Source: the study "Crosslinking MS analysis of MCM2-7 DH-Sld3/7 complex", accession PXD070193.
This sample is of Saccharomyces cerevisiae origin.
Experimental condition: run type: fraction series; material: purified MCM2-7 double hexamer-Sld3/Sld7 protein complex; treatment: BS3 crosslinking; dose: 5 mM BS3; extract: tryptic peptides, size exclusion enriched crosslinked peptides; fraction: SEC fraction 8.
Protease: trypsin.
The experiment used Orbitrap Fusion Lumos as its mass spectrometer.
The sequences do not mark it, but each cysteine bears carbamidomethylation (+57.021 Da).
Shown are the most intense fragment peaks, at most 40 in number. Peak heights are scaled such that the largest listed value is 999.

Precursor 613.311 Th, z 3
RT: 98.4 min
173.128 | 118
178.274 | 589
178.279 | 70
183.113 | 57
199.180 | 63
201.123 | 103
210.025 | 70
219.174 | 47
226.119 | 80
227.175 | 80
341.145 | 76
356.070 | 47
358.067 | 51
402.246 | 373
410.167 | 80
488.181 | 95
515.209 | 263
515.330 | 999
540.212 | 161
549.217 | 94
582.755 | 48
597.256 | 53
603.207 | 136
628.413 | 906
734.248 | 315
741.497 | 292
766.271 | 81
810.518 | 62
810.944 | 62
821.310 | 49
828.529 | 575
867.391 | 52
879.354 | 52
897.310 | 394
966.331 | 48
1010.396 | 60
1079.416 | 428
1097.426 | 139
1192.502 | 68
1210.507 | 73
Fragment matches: [(173.128, "int. LS-CO"), (183.113, "int. LS-H2O"), (199.180, "int. LI-CO"), (201.123, "int. LS"), (227.175, "int. LI"), (402.246, "y(3)"), (488.181, "int. PCTE"), (515.330, "y(4)"), (603.207, "int. PCTED"), (628.413, "y(5)"), (734.248, "b(6)"), (741.497, "y(6)"), (766.271, "int. PCTEDY"), (810.518, "y(7)-H2O"), (828.529, "y(7)"), (897.310, "b(7)"), (1010.396, "b(8)"), (1079.416, "b(9)-H2O"), (1097.426, "b(9)"), (1192.502, "b(10)-H2O"), (1210.507, "b(10)")]
Call: MPCTEDYLSLILNRL
Conf.: high, 99%
Alternative assignments: nothing close
Molecular formula: C80H132N20O25S2 | Calculated monoisotopic mass: 1836.9114 Da | Matched intensity: 73% | Bond coverage: 7 of 14 | Species: Bos taurus | Measured neutral mass: 1836.911 Da | Peptide ends: one end was not made by the enzyme | Stretches of unproven order: M1-D6, N13-L15